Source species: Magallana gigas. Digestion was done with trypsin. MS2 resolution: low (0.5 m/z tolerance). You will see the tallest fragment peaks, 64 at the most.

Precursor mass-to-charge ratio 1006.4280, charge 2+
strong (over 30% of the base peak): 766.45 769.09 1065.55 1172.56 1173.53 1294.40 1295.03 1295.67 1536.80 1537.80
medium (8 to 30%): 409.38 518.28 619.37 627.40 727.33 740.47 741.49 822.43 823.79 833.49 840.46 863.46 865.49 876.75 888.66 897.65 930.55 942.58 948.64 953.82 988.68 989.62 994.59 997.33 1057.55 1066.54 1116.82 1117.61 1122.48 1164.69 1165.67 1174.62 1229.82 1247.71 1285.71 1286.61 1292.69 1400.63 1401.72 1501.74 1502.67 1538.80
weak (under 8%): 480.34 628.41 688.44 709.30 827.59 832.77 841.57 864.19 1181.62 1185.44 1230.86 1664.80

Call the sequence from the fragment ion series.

The uncharged mass of the precursor at m/z 1006.4280 (2+) is 2010.841 Da.

The y ions, taken from the C-terminus, build up from water plus a proton (19.018):
y? 409.38: +390.36 = an unassigned stretch
y? 480.34: +70.96 = A
y? 627.40: +147.06 = F
y? 740.47: +113.07 = L/I
y? 827.59: +87.12 = S
y? 942.58: +114.99 = D
y? 1057.55: +114.97 = D
y? 1172.56: +115.01 = D
y? 1285.71: +113.15 = L/I
y? 1400.63: +114.92 = D
y? 1501.74: +101.11 = T
y? 1664.80: +163.06 = Y
Going from the last y ion to the whole peptide (MH+): 347.05 = an unassigned stretch

Starting from a proton (1.007), the b series reads from the N-terminus:
b? 727.33: +726.32 = an unassigned stretch
b? 840.46: +113.13 = L/I
b? 1185.44: +344.98 = an unassigned stretch

These singly charged ions give only part of the sequence: (347.05 Da)YTDLDDDSLFA(390.36 Da). Mass does not tell L from I, so L stands for either.

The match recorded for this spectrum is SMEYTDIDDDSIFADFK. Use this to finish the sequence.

Gap 347.05 -> SME (347.115)
Gap 390.36 -> DFK (390.190)
Calculated mass 2010.840 Da; observed 2010.841 Da.

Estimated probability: 99%
Assignments: y3 at 409.38; y4 at 480.34; y5 at 627.40; y6 at 740.47; y7 at 827.59; y8 at 942.58; y9 at 1057.55; y10 at 1172.56; y11 at 1285.71; y12 at 1400.63; y13 at 1501.74; y14 at 1664.80; y14++ at 832.77; y15++ at 897.65; b6 at 727.33; b7 at 840.46; b10 at 1185.44; b6-H2O at 709.30; b7-H2O at 822.43; p-H2O++ at 997.33; y5 isotope at 628.41; b7 isotope at 841.57; y10 isotope at 1173.53; y11 isotope at 1286.61; y12 isotope at 1401.72; y13 isotope at 1502.67